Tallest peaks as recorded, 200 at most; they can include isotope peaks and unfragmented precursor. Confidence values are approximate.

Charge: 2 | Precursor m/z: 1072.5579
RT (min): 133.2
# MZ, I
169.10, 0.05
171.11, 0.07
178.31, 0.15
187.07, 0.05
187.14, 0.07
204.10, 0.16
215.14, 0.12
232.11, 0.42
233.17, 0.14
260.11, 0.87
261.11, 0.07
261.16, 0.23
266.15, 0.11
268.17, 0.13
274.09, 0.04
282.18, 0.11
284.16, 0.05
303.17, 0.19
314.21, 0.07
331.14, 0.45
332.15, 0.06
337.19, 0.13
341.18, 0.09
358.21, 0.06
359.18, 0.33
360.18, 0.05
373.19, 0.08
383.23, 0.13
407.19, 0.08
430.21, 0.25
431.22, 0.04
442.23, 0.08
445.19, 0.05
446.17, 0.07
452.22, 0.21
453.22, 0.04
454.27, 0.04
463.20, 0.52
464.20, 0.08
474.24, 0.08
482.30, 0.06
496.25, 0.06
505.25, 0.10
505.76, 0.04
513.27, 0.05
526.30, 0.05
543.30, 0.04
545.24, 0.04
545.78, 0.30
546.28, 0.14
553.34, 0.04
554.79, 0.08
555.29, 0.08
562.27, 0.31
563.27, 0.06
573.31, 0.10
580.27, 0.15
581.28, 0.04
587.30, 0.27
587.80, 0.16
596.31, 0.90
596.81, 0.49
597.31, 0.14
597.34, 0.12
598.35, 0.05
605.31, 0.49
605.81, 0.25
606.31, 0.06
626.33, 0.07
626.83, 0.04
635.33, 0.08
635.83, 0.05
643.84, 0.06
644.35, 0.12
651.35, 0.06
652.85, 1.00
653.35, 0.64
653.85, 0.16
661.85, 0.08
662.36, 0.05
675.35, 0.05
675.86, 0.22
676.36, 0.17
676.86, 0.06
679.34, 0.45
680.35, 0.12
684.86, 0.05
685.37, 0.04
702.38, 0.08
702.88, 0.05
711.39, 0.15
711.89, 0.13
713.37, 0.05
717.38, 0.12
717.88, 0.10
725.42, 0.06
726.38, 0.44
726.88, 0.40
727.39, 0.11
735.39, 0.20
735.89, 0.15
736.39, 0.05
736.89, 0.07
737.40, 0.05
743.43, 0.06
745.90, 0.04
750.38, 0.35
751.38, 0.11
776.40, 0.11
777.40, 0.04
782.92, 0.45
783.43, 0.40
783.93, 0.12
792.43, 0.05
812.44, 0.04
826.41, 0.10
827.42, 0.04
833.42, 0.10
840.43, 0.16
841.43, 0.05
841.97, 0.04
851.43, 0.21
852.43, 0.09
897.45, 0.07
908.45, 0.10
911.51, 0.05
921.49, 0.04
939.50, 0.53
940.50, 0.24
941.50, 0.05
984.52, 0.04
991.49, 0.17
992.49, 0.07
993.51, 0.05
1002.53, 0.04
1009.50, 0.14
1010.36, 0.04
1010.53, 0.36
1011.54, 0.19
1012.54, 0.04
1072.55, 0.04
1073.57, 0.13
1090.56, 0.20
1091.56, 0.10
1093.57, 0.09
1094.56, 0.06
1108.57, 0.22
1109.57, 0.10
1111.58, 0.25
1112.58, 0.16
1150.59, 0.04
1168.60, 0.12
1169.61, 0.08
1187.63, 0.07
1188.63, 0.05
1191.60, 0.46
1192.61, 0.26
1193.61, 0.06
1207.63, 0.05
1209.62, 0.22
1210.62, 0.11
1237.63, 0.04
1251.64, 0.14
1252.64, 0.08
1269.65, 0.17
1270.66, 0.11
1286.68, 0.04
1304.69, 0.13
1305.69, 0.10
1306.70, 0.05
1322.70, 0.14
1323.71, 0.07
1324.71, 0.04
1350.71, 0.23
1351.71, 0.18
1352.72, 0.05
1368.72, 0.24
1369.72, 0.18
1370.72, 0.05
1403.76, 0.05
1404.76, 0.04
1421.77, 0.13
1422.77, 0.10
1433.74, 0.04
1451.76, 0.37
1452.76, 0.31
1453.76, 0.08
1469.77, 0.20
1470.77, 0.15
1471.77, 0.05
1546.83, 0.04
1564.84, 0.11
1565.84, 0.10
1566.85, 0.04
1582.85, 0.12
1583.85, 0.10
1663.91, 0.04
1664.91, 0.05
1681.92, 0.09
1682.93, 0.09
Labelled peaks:
| m/z | ion |
|---|---|
| 204.10 | y2+ |
| 303.17 | y3+ |
| 463.20 | y4+ |
| 562.27 | y5+ |
| 675.35 | y6+ |
| 776.40 | y7+ |
| 1304.69 | y13+ |
| 261.16 | b2+ |
| 358.21 | b3+ |
| 526.30 | b5+ |
| 597.34 | b6+ |
| 840.43 | b8+ |
| 939.50 | b9+ |
| 1010.53 | b10+ |
| 1111.58 | b11+ |
| 1168.60 | b12+ |
| 1269.65 | b13+ |
| 1368.72 | b14+ |
| 1469.77 | b15+ |
| 1582.85 | b16+ |
| 1681.92 | b17+ |
| 187.07 | y2-NH3+ |
| 445.19 | y4-H2O+ |
| 446.17 | y4-NH3+ |
| 545.24 | y5-NH3+ |
| 1286.68 | y13-H2O+ |
| 921.49 | b9-H2O+ |
| 1093.57 | b11-H2O+ |
| 1150.59 | b12-H2O+ |
| 1251.64 | b13-H2O+ |
| 1350.71 | b14-H2O+ |
| 1451.76 | b15-H2O+ |
| 1564.84 | b16-H2O+ |
| 1663.91 | b17-H2O+ |
| 233.17 | a2+ |
| 911.51 | a9+ |
| 266.15 | internal-PPA |
| 314.21 | internal-VTI |
| 331.14 | internal-C(cam)VA |
| 337.19 | internal-PPAA |
| 359.18 | internal-VC(cam)V |
| 373.19 | internal-IVC(cam) |
| 430.21 | internal-VC(cam)VA |
| 452.22 | internal-PPAAD |
| 474.24 | internal-TIVC(cam) |
| 580.27 | internal-PPAADQ |
| 332.15 | internal-C(cam)VA isotope |
| 360.18 | internal-VC(cam)V isotope |
| 431.22 | internal-VC(cam)VA isotope |
| 453.22 | internal-PPAAD isotope |
| 464.20 | y4+ isotope |
| 563.27 | y5+ isotope |
| 581.28 | internal-PPAADQ isotope |
| 598.35 | b6+ isotope |
| 777.40 | y7+ isotope |
| 841.43 | b8+ isotope |
| 940.50 | b9+ isotope |
| 941.50 | b9+ 2nd isotope |
| 1011.54 | b10+ isotope |
| 1012.54 | b10+ 2nd isotope |
| 1112.58 | b11+ isotope |
| 1169.61 | b12+ isotope |
| 1252.64 | b13-H2O+ isotope |
| 1270.66 | b13+ isotope |
| 1305.69 | y13+ isotope |
| 1306.70 | y13+ 2nd isotope |
| 1351.71 | b14-H2O+ isotope |
| 1352.72 | b14-H2O+ 2nd isotope |
| 1369.72 | b14+ isotope |
| 1370.72 | b14+ 2nd isotope |
| 1452.76 | b15-H2O+ isotope |
| 1453.76 | b15-H2O+ 2nd isotope |
| 1470.77 | b15+ isotope |
| 1471.77 | b15+ 2nd isotope |
| 1565.84 | b16-H2O+ isotope |
| 1566.85 | b16-H2O+ 2nd isotope |
| 1583.85 | b16+ isotope |
| 1664.91 | b17-H2O+ isotope |
| 1682.93 | b17+ isotope |
Proposed peptide: IFPPAADQVATGTVTIVC(cam)VAN, 0.99
Chemical formula: C95H154N24O30S
Monoisotopic mass: 2143.0983 Da
Explained intensity: 37%
Backbone bonds with an ion: 16 of 20
Neutral mass: 2143.101 Da
Specificity: one end was not made by the enzyme

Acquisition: Organism(s): Homo sapiens. Conditions of this sample: method: Orbitrap Fusion Lumos, chymotrypsin digest, EThcD. Proteins were digested with chymotrypsin. Which fragmentation method? HCD.